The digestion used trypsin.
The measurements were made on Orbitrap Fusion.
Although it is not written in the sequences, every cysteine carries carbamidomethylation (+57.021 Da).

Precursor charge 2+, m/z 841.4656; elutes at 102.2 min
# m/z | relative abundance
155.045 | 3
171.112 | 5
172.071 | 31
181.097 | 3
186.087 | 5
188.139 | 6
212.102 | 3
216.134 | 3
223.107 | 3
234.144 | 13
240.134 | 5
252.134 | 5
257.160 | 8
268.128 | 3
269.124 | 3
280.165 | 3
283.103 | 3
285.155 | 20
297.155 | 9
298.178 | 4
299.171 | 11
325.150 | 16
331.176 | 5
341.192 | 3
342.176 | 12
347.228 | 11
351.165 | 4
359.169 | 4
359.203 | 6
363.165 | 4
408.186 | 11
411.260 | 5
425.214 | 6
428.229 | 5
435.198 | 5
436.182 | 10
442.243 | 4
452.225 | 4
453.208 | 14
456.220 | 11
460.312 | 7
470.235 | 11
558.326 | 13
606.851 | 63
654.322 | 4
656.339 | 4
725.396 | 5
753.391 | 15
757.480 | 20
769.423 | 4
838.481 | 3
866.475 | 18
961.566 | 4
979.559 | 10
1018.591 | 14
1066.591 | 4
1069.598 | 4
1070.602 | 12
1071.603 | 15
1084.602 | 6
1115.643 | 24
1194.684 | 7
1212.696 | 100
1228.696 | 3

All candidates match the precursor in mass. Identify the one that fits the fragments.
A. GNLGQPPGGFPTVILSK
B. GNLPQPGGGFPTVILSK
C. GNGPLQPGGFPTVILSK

Selected: A, GNLGQPPGGFPTVILSK.

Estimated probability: 99%
Peak assignments: 234.144 = y2; 347.228 = y3; 460.312 = y4; 757.480 = y7; 961.566 = y9; 1018.591 = y10; 1115.643 = y11; 558.326 = y11(2+); 1212.696 = y12; 606.851 = y12(2+); 172.071 = b2; 285.155 = b3; 342.176 = b4; 470.235 = b5; 216.134 = y2-H2O; 1194.684 = y12-H2O; 155.045 = b2-NH3; 268.128 = b3-NH3; 325.150 = b4-NH3; 452.225 = b5-H2O; 453.208 = b5-NH3; 257.160 = a3; 442.243 = a5; 171.112 = internal-LG; 186.087 = internal-GQ; 212.102 = internal-PGG; 252.134 = internal-PPG; 299.171 = internal-LGQ; 359.169 = internal-PGGF; 411.260 = internal-PTVI; 456.220 = internal-PPGGF